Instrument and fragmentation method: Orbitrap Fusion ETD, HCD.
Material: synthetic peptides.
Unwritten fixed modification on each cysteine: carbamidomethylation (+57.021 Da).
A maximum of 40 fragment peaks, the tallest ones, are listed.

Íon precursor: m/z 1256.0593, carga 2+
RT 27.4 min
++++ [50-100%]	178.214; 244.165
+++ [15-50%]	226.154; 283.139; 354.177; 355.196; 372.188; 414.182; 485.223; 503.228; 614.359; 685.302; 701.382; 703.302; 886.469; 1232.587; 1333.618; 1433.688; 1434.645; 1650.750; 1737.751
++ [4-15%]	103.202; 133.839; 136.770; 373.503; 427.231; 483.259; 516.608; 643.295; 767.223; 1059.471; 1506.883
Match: AAASAMAEASSETTSEEGQ[Deamidated]SIQEPK
Est. probability: 30%
Other possibilities: something else (prob. 70%)
Annotated peaks: y2 +PK at 244.165; y5 +IQE at 614.359; y6 +S at 701.382; y11 at 1232.587; y12 +T at 1333.618; y13 +T at 1434.645; y15 +SE at 1650.750; y16 +S at 1737.751; b5 at 372.188; b6 +M at 503.228; b8 +AE at 703.302; y2-18 at 226.154; y3-18 at 355.196; y4-18 at 483.259; b4-18 at 283.139; b5-18 at 354.177; b6-18 at 485.223; b8-18 at 685.302; b12-18 at 1059.471